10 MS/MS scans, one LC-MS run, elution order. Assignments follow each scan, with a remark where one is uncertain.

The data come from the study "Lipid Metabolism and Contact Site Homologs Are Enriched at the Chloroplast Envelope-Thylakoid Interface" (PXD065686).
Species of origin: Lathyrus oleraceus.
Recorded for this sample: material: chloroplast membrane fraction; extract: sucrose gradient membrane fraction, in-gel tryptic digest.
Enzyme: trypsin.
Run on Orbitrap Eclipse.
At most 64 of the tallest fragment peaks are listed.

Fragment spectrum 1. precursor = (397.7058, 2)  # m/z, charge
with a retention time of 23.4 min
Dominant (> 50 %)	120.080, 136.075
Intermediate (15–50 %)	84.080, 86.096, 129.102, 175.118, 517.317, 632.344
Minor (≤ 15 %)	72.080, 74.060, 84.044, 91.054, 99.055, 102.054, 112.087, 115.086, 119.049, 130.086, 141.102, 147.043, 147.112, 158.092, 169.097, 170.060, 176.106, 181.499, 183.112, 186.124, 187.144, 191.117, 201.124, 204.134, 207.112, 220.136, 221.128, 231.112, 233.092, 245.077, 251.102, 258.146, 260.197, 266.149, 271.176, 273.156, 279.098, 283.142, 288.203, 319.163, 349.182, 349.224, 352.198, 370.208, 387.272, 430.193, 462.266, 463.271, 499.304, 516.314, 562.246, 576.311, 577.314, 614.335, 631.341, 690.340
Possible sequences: unknown
Measured neutral mass: 793.397 Da

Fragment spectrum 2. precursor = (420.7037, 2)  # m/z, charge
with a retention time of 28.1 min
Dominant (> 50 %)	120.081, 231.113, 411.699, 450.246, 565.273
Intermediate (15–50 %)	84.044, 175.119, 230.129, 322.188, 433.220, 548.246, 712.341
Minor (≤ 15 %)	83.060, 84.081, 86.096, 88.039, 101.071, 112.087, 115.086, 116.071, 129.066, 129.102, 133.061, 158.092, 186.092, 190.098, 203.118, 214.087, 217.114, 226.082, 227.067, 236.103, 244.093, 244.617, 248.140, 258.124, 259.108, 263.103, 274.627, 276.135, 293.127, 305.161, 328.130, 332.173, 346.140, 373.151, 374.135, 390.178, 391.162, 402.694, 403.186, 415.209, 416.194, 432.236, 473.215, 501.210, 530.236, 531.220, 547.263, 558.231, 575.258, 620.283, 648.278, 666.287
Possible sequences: no peptide assigned
Measured neutral mass: 839.393 Da

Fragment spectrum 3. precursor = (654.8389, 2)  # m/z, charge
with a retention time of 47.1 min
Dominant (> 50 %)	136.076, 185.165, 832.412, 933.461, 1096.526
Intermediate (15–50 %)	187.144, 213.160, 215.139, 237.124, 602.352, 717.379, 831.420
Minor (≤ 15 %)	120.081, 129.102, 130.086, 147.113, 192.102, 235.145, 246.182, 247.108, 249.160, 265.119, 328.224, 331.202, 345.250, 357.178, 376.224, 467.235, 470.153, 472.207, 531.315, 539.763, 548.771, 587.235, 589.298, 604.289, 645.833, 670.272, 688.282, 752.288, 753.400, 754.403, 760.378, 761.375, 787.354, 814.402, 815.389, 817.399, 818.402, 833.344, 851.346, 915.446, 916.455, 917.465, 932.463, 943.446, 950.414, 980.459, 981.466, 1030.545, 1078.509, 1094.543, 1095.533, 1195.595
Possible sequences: none found
Measured neutral mass: 1307.663 Da

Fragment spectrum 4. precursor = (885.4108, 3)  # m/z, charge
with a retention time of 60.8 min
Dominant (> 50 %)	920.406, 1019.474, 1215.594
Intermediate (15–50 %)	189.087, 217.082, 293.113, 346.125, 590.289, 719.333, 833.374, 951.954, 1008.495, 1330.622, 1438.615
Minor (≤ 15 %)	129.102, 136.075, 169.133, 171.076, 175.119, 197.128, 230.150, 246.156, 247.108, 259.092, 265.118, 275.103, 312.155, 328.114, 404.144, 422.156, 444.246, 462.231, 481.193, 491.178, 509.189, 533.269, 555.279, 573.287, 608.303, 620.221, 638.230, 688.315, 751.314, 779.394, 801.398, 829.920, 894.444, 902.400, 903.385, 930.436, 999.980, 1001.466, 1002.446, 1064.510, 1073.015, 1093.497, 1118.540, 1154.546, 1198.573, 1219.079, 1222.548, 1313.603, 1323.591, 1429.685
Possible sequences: no confident match
Measured neutral mass: 2653.211 Da
A peptide near this m/z would explain some peaks: SEEYEIDETKVDPVVSNEGASEAR, 3+, precursor 885.08. Ions: y1 175.119, b2 217.082, y2 246.156, b3 346.125, y4 462.231, b4 509.189, y5 533.269, y6 590.289, b5 638.230, y7 719.333, b6 751.314, y8 833.374, y9 920.406, y10 1019.474, y11 1118.540, y12 1215.594, b11 1323.591, y13 1330.622, y14 1429.685, b12 1438.615

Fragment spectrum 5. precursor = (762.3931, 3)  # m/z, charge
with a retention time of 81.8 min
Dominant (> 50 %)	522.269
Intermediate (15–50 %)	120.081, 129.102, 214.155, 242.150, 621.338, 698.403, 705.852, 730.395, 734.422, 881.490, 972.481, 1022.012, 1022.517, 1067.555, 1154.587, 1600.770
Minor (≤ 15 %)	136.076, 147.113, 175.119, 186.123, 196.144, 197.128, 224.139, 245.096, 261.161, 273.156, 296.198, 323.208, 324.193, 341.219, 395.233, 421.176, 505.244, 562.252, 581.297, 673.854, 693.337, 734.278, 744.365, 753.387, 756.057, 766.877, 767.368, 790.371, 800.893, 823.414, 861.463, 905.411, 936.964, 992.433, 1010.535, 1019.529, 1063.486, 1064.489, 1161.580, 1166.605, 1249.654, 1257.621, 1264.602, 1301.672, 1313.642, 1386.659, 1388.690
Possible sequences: unassigned
Measured neutral mass: 2284.157 Da
A peptide near this m/z would explain some peaks: QLVASGKPDSFSGEFLVPSYR, 3+, precursor 762.06. Ions: y1 175.119, b2 242.150, b3 341.219, y4 522.269, y5 621.338, y6 734.422, y7 881.490, y8 1010.535, y9 1067.555, y10 1154.587, y12 1388.690, y14 1600.770

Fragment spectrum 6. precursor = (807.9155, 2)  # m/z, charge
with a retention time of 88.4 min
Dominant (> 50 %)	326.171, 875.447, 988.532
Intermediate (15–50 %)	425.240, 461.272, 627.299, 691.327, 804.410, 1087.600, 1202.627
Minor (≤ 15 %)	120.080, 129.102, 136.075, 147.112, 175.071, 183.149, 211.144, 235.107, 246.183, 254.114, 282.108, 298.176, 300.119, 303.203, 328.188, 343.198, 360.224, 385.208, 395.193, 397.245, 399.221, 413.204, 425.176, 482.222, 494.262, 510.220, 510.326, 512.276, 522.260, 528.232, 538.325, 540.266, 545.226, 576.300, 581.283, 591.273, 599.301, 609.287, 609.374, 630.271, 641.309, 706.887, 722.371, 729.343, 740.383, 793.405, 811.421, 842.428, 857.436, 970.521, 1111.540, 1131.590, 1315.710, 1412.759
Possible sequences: none found
Measured neutral mass: 1613.816 Da

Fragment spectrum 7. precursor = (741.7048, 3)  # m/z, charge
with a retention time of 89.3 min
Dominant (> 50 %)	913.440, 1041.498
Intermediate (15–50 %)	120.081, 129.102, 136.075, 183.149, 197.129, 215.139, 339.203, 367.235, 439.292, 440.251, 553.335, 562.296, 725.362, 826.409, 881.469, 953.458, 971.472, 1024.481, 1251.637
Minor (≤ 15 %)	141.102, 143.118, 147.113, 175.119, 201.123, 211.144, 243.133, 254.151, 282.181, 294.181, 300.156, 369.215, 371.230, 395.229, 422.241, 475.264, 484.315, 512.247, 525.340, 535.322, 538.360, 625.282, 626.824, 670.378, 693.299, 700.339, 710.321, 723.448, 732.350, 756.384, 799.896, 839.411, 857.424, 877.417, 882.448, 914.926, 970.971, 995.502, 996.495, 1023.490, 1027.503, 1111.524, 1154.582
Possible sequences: unidentified
Measured neutral mass: 2222.093 Da

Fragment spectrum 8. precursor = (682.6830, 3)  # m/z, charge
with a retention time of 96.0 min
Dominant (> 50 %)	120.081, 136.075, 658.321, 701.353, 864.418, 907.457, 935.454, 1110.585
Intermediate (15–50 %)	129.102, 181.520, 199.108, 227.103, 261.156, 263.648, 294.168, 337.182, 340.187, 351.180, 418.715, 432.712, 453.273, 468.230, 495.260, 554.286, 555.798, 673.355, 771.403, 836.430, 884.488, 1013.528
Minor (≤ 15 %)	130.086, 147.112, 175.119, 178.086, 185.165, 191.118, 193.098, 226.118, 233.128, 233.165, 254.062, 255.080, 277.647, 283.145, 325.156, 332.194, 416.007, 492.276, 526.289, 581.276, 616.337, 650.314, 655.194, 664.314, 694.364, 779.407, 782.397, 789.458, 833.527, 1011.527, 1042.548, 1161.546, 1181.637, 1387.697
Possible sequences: unknown
Measured neutral mass: 2045.027 Da
A peptide near this m/z would explain some peaks: RHPYFYAPELLYYANK, 3+, precursor 682.35. Ions: y1 147.112, y2 261.156, b2 294.168, y3 332.194, y4 495.260, b4 554.286, y5 658.321, b5 701.353, y6 771.403, b6 864.418, y7 884.488, b7 935.454, y8 1013.528, y9 1110.585, b9 1161.546

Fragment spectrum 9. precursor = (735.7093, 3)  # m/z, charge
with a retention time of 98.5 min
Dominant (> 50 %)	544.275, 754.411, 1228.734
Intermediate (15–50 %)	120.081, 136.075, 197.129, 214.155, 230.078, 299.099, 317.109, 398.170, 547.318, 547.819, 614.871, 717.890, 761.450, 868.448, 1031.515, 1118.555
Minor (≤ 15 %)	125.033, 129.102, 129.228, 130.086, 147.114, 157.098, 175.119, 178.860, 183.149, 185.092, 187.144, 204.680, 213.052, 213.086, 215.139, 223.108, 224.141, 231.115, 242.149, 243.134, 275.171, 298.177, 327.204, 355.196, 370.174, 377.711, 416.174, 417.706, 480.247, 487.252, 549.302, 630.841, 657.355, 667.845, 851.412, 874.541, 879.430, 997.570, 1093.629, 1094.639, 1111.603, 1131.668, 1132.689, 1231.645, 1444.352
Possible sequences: no reliable match
Measured neutral mass: 2204.106 Da

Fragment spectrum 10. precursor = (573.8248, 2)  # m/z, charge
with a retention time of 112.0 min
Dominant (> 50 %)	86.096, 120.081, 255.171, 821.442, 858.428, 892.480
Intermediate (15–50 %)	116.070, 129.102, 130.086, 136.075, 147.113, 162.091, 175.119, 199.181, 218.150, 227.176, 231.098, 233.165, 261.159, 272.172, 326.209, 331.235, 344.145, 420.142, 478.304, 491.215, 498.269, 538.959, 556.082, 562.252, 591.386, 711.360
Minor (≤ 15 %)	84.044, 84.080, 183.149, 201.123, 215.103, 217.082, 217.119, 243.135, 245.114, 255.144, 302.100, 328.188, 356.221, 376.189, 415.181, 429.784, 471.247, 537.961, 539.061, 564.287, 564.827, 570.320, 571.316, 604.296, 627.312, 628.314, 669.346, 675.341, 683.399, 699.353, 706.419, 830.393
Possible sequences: no peptide assigned
Measured neutral mass: 1145.635 Da